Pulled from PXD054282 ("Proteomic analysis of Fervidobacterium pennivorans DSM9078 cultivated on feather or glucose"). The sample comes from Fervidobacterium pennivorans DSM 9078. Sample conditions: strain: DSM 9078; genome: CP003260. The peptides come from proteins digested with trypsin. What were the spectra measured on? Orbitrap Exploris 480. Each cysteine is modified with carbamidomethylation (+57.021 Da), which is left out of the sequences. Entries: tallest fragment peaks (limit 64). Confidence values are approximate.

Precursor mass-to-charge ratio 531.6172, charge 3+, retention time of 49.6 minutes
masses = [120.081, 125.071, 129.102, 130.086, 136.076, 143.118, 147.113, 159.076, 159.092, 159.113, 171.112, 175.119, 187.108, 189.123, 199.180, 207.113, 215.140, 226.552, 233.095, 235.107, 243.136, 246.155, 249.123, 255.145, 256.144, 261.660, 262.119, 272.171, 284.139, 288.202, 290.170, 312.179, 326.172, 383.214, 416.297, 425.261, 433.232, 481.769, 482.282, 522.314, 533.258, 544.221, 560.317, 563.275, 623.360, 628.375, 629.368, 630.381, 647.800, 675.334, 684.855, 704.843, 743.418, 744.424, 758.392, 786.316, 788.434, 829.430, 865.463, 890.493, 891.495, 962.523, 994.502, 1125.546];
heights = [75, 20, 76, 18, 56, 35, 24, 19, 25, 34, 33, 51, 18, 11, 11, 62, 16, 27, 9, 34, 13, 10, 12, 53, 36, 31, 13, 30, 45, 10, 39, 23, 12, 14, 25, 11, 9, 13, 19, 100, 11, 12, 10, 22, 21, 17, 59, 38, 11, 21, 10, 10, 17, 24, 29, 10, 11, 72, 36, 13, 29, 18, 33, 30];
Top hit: unknown
A peptide near this m/z would explain some peaks: VSPWMEGGQTPLHR (3+), giving y1 175.119, b2 187.108, y2 312.179, y3 425.261, y4 522.314, y5 623.360, y8 865.463, y9 994.502, y10 1125.546